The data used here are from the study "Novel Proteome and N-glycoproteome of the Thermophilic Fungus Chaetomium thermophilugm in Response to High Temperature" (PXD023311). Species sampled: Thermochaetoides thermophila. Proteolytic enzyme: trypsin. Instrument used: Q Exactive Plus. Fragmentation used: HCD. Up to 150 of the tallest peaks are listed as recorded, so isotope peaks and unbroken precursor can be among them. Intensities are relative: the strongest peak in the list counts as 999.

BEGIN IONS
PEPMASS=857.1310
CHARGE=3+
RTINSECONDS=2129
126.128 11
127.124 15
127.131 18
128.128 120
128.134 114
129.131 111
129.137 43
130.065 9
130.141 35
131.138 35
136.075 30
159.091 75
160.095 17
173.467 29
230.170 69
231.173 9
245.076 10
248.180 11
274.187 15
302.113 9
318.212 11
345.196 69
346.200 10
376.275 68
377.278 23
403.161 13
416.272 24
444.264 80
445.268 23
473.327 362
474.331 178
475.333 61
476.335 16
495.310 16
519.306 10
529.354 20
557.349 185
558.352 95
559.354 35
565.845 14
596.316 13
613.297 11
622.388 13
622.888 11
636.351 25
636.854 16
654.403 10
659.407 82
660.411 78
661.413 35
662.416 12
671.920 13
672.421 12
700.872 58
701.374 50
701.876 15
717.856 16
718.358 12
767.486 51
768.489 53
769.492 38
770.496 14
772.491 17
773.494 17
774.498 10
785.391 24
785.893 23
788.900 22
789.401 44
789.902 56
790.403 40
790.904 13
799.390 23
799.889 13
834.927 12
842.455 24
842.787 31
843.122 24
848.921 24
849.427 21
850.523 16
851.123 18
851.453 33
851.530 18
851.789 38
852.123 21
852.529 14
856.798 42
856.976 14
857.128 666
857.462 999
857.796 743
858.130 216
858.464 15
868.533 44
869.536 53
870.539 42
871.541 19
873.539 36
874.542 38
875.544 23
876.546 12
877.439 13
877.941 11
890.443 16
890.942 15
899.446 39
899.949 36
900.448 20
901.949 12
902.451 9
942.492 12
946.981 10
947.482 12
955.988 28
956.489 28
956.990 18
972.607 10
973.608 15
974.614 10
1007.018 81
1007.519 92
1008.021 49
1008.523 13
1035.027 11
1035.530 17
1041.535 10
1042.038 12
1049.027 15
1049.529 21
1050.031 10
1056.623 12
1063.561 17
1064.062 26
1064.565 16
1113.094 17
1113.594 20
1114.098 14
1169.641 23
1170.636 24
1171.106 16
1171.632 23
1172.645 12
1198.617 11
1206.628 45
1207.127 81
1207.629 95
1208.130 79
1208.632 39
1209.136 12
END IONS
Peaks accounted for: 376.275 y1+, 473.327 y2+, 659.407 y3+, 772.491 y4+, 873.539 y5+, 972.607 y6+, 700.872 y9++, 901.949 y12++, 1007.018 y14++, 1063.561 y15++, 1113.094 y16++, 345.196 b1+, 444.264 b2+, 557.349 b3+, 654.403 b4+, 767.486 b5+, 868.533 b6+, 1169.641 b8+, 850.523 b6-H2O+, 416.272 a2+, 529.354 a3+, 851.123 precursor-H2O+++, 851.453 precursor-NH3+++, 857.128 precursor+++, 302.113 int. WD, 403.161 int. TWD, 613.297 int. PLTWD, 136.075 immonium Y, 159.091 immonium W, 230.170 whole tag, 126.128 reporter ion, 127.124 reporter ion, 127.131 reporter ion, 128.128 reporter ion, 128.134 reporter ion, 129.131 reporter ion, 129.137 reporter ion, 130.141 reporter ion, 131.138 reporter ion, 160.095 immonium W isotope, 231.173 whole tag isotope, 346.200 b1+ isotope, 377.278 y1+ isotope, 445.268 b2+ isotope, 474.331 y2+ isotope, 475.333 y2+ 2nd isotope, 476.335 y2+ 3rd isotope, 558.352 b3+ isotope, 559.354 b3+ 2nd isotope, 701.374 y9++ isotope, 701.876 y9++ 2nd isotope, 773.494 y4+ isotope, 774.498 y4+ 2nd isotope, 851.789 precursor-NH3+++ isotope, 852.123 precursor-NH3+++ 2nd isotope, 857.462 precursor+++ isotope, 857.796 precursor+++ 2nd isotope, 858.130 precursor+++ 3rd isotope, 874.542 y5+ isotope, 875.544 y5+ 2nd isotope, 876.546 y5+ 3rd isotope, 902.451 y12++ isotope, 1007.519 y14++ isotope, 1008.021 y14++ 2nd isotope, 1008.523 y14++ 3rd isotope, 1064.062 y15++ isotope, 1064.565 y15++ 2nd isotope, 1113.594 y16++ isotope, 1114.098 y16++ 2nd isotope, 1170.636 b8+ isotope, 1171.632 b8+ 2nd isotope, 1172.645 b8+ 3rd isotope
What it could be:
#1 (tmt)-DVLPLTWDENYVTLWPK(tmt) and a sodium ion in place of a proton (+21.982 Da), position not fixed by the fragments - 90%
From protein: Hydrolase-like protein (CTHT_0049390, G0SB94)
Residues: 845-861
Observed mass: 2568.371 Da